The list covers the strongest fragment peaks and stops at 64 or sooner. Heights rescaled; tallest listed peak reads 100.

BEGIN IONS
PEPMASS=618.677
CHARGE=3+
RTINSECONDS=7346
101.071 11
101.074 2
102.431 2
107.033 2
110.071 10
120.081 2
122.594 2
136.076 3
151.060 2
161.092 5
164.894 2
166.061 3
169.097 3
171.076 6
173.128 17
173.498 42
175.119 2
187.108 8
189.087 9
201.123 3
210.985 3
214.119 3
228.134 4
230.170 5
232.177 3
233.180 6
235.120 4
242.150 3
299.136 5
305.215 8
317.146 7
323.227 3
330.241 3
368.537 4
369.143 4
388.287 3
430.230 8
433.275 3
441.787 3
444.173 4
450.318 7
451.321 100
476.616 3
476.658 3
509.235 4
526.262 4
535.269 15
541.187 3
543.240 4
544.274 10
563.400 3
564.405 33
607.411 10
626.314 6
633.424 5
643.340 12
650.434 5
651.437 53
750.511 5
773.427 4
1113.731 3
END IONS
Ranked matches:
1. TSQLNVGTSTDVSLK[+304.2071] (confidence 99%)
Modifications: a TMTpro tag on K15
Elemental formula: C72[13C]7H137N19[15N]2O29
Explained intensity: 64%
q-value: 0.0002
Source protein: Filamin-C (Flnc, Q8VHX6)
Taxon: Mus musculus
Identified fragments:
- y1, 451.321
- y2, 564.405
- y3, 651.437
- y4, 750.511
- y5++, 433.275
- b2, 189.087
- b3, 317.146
- b4, 430.230
- b5, 544.274
- b6, 643.340
- y3-H2O, 633.424
- b2-H2O, 171.076
- b3-H2O, 299.136
- b5-H2O, 526.262
- b6-NH3, 626.314
- a2, 161.092
- int VS-H2O, 169.097
- int SL-CO, 173.128
- int VS, 187.108
- int SL, 201.123
- int NV, 214.119
- int LN, 228.134
- int QL, 242.150
- immonium Q, 101.071
- intact tag, 305.215

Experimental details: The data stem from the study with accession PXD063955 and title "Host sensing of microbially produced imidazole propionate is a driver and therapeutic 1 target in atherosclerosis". This sample is of Mus musculus origin. The protein sample was treated with trypsin for digestion. The spectra come from Orbitrap Fusion, and fragmentation was by HCD.